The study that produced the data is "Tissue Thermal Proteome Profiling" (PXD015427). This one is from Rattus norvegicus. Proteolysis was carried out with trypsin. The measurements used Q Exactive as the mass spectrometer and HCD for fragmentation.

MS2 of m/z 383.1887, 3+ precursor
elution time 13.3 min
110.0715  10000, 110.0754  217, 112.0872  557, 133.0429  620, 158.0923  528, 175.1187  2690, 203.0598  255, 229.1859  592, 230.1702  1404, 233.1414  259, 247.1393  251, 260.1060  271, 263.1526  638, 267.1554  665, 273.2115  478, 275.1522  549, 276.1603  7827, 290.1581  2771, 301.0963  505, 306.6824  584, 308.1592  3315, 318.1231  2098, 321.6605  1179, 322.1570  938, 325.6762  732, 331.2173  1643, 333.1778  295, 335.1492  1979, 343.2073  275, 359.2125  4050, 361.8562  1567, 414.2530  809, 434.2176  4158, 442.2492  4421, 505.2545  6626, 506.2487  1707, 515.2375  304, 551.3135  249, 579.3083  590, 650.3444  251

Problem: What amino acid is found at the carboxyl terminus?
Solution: Arginine, i.e. R.

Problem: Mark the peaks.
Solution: 110.0715 [imm. H], 505.2545 [y4], 442.2492 [b2-CH4SO], 434.2176 [y3], 359.2125 [b1], 175.1187 [y1], 318.1231 [y2-NH3], 335.1492 [y2], 506.2487 [b2], 331.2173 [a1], 361.8562 [p-CH4SO^3+], 230.1702 [tag ion], 321.6605 [y5^2+], 322.1570 [b3^2+], 133.0429 [imm. C(cam)], 579.3083 [b3-CH4SO], 112.0872 [imm. R-NH3], 158.0923 [y1-NH3], 260.1060 [int. VC(+57.02)], 650.3444 [b4-CH4SO]

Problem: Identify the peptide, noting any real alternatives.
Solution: (+229.16)-EM(+15.99)HAVC(+57.02)R
Certainty: 0.99

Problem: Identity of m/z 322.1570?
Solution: For m/z 322.1570, the assignment is b3^2+: the first 3 residues (EMH), charge 2+.

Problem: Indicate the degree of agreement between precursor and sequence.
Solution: The deviation from the calculated m/z of 383.1898 is -3.0 ppm.